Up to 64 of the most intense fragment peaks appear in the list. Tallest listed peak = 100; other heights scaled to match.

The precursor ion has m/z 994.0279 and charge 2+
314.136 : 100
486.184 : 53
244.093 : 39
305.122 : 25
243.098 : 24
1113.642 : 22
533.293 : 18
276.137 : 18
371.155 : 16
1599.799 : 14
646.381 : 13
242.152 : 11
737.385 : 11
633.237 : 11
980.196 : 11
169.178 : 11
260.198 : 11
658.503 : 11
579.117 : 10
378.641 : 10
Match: [+27.9949]-DVAGDFQISGPLIITGDLK
Confidence: about even, 40%
Close rivals: none in contention
Measured neutral mass: 1986.041 Da
Identified fragments:
260.198	y2
533.293	y5
646.381	y6
1113.642	y11
243.098	b2
314.136	b3
371.155	b4
486.184	b5
242.152	int QI
244.093	int AGD

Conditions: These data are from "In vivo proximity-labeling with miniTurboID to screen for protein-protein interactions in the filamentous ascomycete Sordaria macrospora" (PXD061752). The sample is from Sordaria macrospora. Sample conditions: material: mycelium, biotin affinity-enriched proteins; medium: Biomalt maize medium. Protease used: trypsin. The instrument used was Q Exactive HF. Fragment m/z values are singly charged equivalents where a charge could be assigned, and as recorded otherwise.